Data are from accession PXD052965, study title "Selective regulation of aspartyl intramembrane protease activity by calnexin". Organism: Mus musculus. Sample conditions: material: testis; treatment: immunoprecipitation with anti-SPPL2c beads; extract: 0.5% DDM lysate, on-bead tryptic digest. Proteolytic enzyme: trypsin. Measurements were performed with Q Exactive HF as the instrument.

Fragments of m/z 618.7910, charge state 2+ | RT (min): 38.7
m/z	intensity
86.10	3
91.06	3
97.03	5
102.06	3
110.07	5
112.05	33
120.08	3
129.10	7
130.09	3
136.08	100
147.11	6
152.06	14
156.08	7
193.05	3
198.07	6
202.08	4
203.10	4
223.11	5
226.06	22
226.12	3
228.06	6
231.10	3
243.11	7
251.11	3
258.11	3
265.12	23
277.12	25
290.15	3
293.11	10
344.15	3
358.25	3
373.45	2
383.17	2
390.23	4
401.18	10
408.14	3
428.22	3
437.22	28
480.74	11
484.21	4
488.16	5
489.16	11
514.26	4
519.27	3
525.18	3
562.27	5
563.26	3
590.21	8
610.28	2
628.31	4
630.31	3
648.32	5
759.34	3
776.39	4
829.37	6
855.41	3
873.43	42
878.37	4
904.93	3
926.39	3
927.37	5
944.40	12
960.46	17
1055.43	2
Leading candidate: [+42.0106]-AYSPQEEKDK
Certainty: 0.99
PTMs: acetylation on the N-terminus; Elemental formula: C53H81N13O21; Theoretical neutral mass: 1235.5670 Da; Error: +0.4 ppm; Matched intensity: 53%; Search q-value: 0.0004; Neutral mass: 1235.567 Da
Labelled peaks:
E immonium	102.06
y1-H2O	129.10
y1-NH3	130.09
Y immonium	136.08
y1	147.11
int(YS-CO)	223.11
int(PQ)	226.12
int(YS)	251.11
int(QE)	258.11
b2	277.12
y3	390.23
y7-H2O 2+	428.22
y7 2+	437.22
y8 2+	480.74
int(PQEE)	484.21
y4	519.27
y9 2+	562.27
precursor-NH3 2+	610.28
y5-H2O	630.31
y5	648.32
y6-NH3	759.34
y6	776.39
y7	873.43
y8	960.46